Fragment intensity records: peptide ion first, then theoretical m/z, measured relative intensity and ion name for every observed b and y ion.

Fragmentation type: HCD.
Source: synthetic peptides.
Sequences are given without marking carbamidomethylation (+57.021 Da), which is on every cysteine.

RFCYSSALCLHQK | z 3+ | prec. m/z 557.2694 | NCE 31
147.11/170 "y1",
206.62/10 "y3^2",
232.61/80 "b3^2",
263.16/40 "y4^2",
275.17/200 "y2",
304.18/100 "b2",
314.14/30 "b4^2",
343.18/220 "y5^2",
357.66/170 "b5^2",
399.72/300 "y6^2",
412.23/400 "y3",
435.24/140 "y7^2",
464.21/549 "b3",
478.75/80 "y8^2",
522.27/90 "y9^2",
525.31/350 "y4",
603.80/80 "y10^2",
627.27/400 "b4",
683.82/390 "y11^2",
685.35/999 "y5",
698.32/80 "b11^2",
714.30/280 "b5",
757.35/130 "y12^2",
762.35/110 "b12^2",
798.43/689 "y6",
801.33/460 "b6",
869.47/250 "y7",
872.37/779 "b7",
956.50/240 "y8",
985.46/200 "b8",
1043.53/90 "y9",
1145.49/60 "b9",
1206.59/20 "y10",
1258.57/70 "b10"

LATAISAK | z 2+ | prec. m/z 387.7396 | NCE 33
147.11/390 "y1",
185.13/400 "b2",
218.15/300 "y2",
286.18/130 "b3",
305.18/999 "y3",
357.21/90 "b4",
418.27/470 "y4",
489.30/320 "y5",
590.35/739 "y6",
661.39/509 "y7"

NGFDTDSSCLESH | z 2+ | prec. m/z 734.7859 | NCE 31
156.08/999 "y1",
172.07/490 "b2",
243.11/450 "y2",
319.14/649 "b3",
372.15/290 "y3",
434.17/130 "b4",
485.24/190 "y4",
645.27/190 "y5",
732.30/400 "y6",
819.33/500 "y7",
934.36/400 "y8",
1035.40/390 "y9",
1150.43/719 "y10"

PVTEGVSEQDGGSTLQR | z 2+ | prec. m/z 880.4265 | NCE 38
175.12/210 "y1",
197.13/490 "b2",
298.18/310 "b3",
303.18/80 "y2",
416.26/60 "y3",
427.22/100 "b4",
484.24/160 "b5",
517.31/60 "y4",
583.31/50 "b6",
604.34/50 "y5",
661.36/70 "y6",
718.38/999 "y7",
833.41/260 "y8",
961.47/300 "y9",
1090.51/180 "y10",
1177.54/759 "y11",
1276.61/100 "y12",
1333.63/340 "y13",
1462.68/100 "y14",
1563.72/160 "y15"

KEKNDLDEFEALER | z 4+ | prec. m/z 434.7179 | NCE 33
175.12/519 "y1",
209.13/80 "y3^2",
244.65/50 "y4^2",
258.14/30 "b2",
304.16/659 "y2",
308.16/20 "b5^2",
364.70/20 "b6^2",
386.24/20 "b3",
417.25/819 "y3",
422.21/230 "b7^2",
486.74/210 "b8^2",
488.28/999 "y4",
500.28/10 "b4",
560.27/120 "b9^2",
561.28/20 "y9^2",
615.31/70 "b5",
617.33/180 "y5",
624.79/30 "b10^2",
728.39/50 "b6",
843.42/60 "b7",
972.46/100 "b8",
1119.53/20 "b9"

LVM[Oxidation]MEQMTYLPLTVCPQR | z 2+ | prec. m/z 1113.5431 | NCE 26
175.12/10 "y1",
400.23/140 "y3",
491.24/30 "b4",
560.26/300 "y4",
620.28/20 "b5",
659.33/70 "y5",
748.34/90 "b6",
760.38/130 "y6",
873.46/20 "y7",
879.38/100 "b7",
970.51/999 "y8",
980.42/60 "b8",
1007.47/40 "y16^2",
1083.60/310 "y9",
1143.49/110 "b9",
1246.66/130 "y10",
1256.57/200 "b10",
1347.71/180 "y11",
1478.75/70 "y12"

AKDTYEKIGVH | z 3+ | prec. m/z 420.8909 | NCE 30
156.08/999 "y1",
200.14/110 "b2",
255.15/80 "y2",
277.18/50 "y5^2",
312.17/410 "y3",
315.17/70 "b3",
416.21/40 "b4",
423.23/200 "y7^2",
425.25/410 "y4",
473.75/180 "y8^2",
531.27/529 "y9^2",
553.35/240 "y5",
579.28/80 "b5",
595.31/230 "y10^2",
682.39/180 "y6",
708.32/50 "b6",
836.41/60 "b7",
845.45/120 "y7"

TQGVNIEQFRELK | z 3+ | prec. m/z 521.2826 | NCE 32
147.11/160 "y1",
230.11/290 "b2",
260.20/170 "y2",
287.14/80 "b3",
389.24/10 "y3",
410.74/30 "y6^2",
475.26/100 "y7^2",
500.25/10 "b5",
531.80/120 "y8^2",
545.34/40 "y4",
588.82/390 "y9^2",
613.33/20 "b6",
638.36/100 "y10^2",
666.87/999 "y11^2",
692.41/120 "y5",
730.90/60 "y12^2",
820.47/200 "y6",
949.51/310 "y7",
1062.59/80 "y8",
1176.64/90 "y9"

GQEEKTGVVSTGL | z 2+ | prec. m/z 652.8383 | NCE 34
132.10/360 "y1",
186.09/779 "b2",
189.12/999 "y2",
290.17/460 "y3",
315.13/230 "b3",
377.20/190 "y4",
415.21/50 "b8^2",
444.17/180 "b4",
464.74/30 "b9^2",
476.27/50 "y5",
508.26/20 "b10^2",
572.27/100 "b5",
673.32/130 "b6",
730.34/200 "b7",
829.41/729 "b8",
861.50/80 "y9",
928.47/330 "b9",
990.55/70 "y10",
1015.51/110 "b10",
1116.55/30 "b11",
1119.59/130 "y11",
1173.57/40 "b12"